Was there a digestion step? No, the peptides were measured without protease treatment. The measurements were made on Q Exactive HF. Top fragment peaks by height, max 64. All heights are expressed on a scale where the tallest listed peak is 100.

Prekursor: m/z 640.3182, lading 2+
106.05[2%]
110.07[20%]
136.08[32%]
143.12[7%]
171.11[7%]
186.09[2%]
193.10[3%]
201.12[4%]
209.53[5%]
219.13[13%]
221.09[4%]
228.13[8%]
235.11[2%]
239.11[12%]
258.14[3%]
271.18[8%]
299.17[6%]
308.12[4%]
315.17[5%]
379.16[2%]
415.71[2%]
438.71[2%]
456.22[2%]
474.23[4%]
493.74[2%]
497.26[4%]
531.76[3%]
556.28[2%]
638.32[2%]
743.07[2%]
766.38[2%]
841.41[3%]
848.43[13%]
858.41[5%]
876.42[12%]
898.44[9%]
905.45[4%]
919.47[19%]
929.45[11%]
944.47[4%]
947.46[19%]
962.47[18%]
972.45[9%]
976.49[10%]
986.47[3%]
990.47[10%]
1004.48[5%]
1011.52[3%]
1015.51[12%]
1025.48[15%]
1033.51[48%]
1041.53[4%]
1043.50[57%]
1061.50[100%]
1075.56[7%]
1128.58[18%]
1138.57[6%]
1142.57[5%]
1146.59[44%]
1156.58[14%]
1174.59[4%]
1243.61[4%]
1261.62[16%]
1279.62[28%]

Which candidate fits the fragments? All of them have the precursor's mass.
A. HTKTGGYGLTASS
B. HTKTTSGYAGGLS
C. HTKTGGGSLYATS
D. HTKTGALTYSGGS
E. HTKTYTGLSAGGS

It's B: HTKTTSGYAGGLS. Matched ions (b and y): 5 for A, 12 for B, 5 for C, 5 for D and 5 for E.

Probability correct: 0.99
Ions assigned: y1 (106.05); imm H (110.07); imm Y (136.08); int GL-CO (143.12); int GL (171.11); int AGG (186.09); int GY-CO (193.10); y2-H2O (201.12); y2 (219.13); int GY (221.09); int GGL (228.13); int YA (235.11); b2 (239.11); y3-H2O (258.14); int AGGL (299.17); int SGY (308.12); y4-H2O (315.17); int SGYA (379.16); b8(2+) (438.71); b9(2+) (474.23); b10-H2O(2+) (493.74); a8 (848.43); b8-H2O (858.41); b8 (876.42); a9 (919.47); b9-H2O (929.45); b9 (947.46); a10 (976.49); b10-H2O (986.47); b10 (1004.48); a11 (1033.51); y11 (1041.53); b11-H2O (1043.50); b11 (1061.50); y12 (1142.57); a12 (1146.59); b12-H2O (1156.58); b12 (1174.59); precursor (1279.62)